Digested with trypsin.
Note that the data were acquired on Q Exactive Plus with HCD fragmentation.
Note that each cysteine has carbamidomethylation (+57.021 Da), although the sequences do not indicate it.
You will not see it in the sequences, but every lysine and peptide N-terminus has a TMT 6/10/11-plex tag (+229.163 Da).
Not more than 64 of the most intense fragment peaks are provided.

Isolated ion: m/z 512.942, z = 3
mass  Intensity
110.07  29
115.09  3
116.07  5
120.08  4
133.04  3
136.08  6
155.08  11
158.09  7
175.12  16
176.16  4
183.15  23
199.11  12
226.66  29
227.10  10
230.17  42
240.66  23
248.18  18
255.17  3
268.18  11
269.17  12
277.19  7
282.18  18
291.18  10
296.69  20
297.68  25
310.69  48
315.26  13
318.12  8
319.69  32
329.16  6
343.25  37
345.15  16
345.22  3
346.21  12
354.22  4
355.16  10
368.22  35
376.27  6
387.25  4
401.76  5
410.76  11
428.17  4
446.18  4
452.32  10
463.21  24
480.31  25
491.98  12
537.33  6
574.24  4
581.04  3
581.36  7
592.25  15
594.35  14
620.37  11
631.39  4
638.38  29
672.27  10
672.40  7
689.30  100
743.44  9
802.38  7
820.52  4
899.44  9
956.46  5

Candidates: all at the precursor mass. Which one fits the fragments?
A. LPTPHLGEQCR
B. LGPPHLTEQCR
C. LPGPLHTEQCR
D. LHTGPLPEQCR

(D)
Tally of matched b and y ions: 4 for A, 4 for B, 4 for C and 16 for D.

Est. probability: 0.99
Peaks accounted for: 110.07 (immonium H); 133.04 (immonium C(cam)); 155.08 (int. GP); 158.09 (y1-NH3); 175.12 (y1); 199.11 (int. PE-CO); 227.10 (int. PE); 230.17 (tag ion); 240.66 (b2 2+); 282.18 (b3-H2O 2+); 291.18 (b3 2+); 310.69 (b4-H2O 2+); 315.26 (a1); 318.12 (y2-NH3); 319.69 (b4 2+); 343.25 (b1); 345.15 (y5 2+); 355.16 (int. PEQ); 368.22 (b5 2+); 446.18 (y3-NH3); 452.32 (a2); 463.21 (y3); 480.31 (b2); 574.24 (y4-H2O); 581.36 (b3); 592.25 (y4); 620.37 (b4-H2O); 638.38 (b4); 672.27 (y5-NH3); 689.30 (y5); 802.38 (y6); 899.44 (y7); 956.46 (y8)